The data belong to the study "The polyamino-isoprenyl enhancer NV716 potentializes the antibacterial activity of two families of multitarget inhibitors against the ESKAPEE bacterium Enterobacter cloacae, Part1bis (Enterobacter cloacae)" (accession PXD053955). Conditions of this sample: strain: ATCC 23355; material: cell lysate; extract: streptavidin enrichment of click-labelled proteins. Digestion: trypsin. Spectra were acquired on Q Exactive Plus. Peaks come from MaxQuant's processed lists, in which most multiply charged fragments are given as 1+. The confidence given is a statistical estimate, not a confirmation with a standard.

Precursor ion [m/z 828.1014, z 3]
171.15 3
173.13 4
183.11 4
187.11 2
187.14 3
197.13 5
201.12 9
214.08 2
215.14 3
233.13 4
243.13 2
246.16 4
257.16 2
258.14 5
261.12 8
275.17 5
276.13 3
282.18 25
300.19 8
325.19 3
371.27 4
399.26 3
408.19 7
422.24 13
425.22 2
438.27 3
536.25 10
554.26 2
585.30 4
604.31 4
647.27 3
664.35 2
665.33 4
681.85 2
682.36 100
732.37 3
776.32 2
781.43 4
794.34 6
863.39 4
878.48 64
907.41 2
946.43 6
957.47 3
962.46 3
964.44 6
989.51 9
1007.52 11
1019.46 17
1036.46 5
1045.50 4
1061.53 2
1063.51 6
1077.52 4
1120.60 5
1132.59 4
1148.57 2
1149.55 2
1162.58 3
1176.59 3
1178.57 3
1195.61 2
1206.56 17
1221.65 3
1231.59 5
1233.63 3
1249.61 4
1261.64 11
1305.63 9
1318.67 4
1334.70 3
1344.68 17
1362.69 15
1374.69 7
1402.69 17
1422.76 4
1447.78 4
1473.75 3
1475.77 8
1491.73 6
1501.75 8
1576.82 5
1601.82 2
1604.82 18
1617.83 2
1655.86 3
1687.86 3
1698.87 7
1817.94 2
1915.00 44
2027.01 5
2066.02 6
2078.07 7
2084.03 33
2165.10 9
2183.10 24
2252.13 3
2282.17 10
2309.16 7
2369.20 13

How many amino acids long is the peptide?
Number of residues: 21.

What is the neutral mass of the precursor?
In daltons, 2481.282, from (m/z − 1.00728) × 3.

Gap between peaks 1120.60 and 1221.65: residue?
gap=101.05; residue=threonine (T); residue mass=101.05

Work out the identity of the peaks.
m/z 173.13: a_2+
m/z 183.11: b_2-H2O+
m/z 187.11: SV internal
m/z 187.14: TL-CO internal
m/z 197.13: PV internal
m/z 201.12: b_2+
m/z 215.14: TL internal
m/z 233.13: PY-CO internal
m/z 243.13: LE internal
m/z 257.16: y_2-H2O+
m/z 258.14: y_2-NH3+
m/z 261.12: PY internal
m/z 275.17: y_2+
m/z 276.13: FQ internal
m/z 282.18: b_3-H2O+
m/z 300.19: b_3+
m/z 371.27: a_4+
m/z 399.26: b_4+
m/z 408.19: PYF internal
m/z 422.24: y_3+
m/z 438.27: b_5-H2O+
m/z 536.25: PYFQ internal
m/z 585.30: y_4+
m/z 604.31: PVPYF internal
m/z 665.33: y_5-NH3+
m/z 681.85: b_12++
m/z 682.36: y_5+
m/z 732.37: PVPYFQ internal
m/z 781.43: y_6+
m/z 878.48: y_7+
m/z 957.47: y_15++
m/z 989.51: y_8-H2O+
m/z 1007.52: y_8+
m/z 1120.60: y_9+
m/z 1132.59: b_10+
m/z 1176.59: y_20-NH3++
m/z 1221.65: y_10+
m/z 1261.64: b_11+
m/z 1334.70: a_12+
m/z 1344.68: b_12-H2O+
m/z 1362.69: b_12+
m/z 1447.78: a_13+
m/z 1475.77: b_13+
m/z 1576.82: a_14+
m/z 1604.82: b_14+
m/z 2027.01: y_16+
m/z 2066.02: y_17-H2O+
m/z 2084.03: y_17+
m/z 2165.10: y_18-H2O+
m/z 2183.10: y_18+
m/z 2282.17: y_19+
m/z 2369.20: y_20+

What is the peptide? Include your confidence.
ISVVGIYRDEETLEPVPYFQK
ID confidence: 0.99